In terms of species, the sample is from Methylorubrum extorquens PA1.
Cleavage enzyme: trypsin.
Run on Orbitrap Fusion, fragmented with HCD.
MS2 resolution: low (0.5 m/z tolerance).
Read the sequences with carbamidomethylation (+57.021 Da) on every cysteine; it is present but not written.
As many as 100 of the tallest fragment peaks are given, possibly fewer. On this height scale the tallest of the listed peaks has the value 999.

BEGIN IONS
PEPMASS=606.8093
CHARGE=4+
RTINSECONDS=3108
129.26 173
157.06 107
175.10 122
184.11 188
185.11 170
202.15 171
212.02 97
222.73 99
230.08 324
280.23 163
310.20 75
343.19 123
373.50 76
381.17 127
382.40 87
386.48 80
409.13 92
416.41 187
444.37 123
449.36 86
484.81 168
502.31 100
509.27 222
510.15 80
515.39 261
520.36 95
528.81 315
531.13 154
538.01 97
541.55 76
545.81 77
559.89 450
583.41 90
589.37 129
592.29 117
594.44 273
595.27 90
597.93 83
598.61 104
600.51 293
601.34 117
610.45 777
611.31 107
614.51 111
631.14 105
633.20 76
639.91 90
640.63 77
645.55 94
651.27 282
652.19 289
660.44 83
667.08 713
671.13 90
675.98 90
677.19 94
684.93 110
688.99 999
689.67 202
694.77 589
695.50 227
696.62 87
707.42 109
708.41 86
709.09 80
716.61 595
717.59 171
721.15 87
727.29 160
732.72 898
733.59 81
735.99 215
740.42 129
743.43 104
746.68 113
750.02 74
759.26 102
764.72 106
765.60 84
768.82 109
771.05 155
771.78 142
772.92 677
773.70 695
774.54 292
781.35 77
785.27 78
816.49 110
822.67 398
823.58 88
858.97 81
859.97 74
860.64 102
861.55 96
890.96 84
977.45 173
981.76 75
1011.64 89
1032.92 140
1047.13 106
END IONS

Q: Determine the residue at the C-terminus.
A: That is arginine (R).

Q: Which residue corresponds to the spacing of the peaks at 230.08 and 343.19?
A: The spacing comes out at 113.11. That corresponds to leucine or isoleucine (L/I), residue mass 113.08.

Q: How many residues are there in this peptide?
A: A total of 22 residues.

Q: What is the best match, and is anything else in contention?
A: NDIEGDHVIVLTTGQASDDRLR (prob. 0.99)

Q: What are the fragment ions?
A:
- 175.10: y1
- 202.15: a2
- 212.02: b2-H2O
- 230.08: b2
- 343.19: b3
- 444.37: y3
- 559.89: y10++
- 610.45: y11++
- 667.08: y12++
- 694.77: y19+++
- 716.61: y13++
- 732.72: b14++ or y20+++
- 743.43: y6-H2O
- 772.92: y14++
- 781.35: b7
- 822.67: y15++
- 890.96: y16++

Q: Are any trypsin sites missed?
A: 1; cleavage was missed after R20.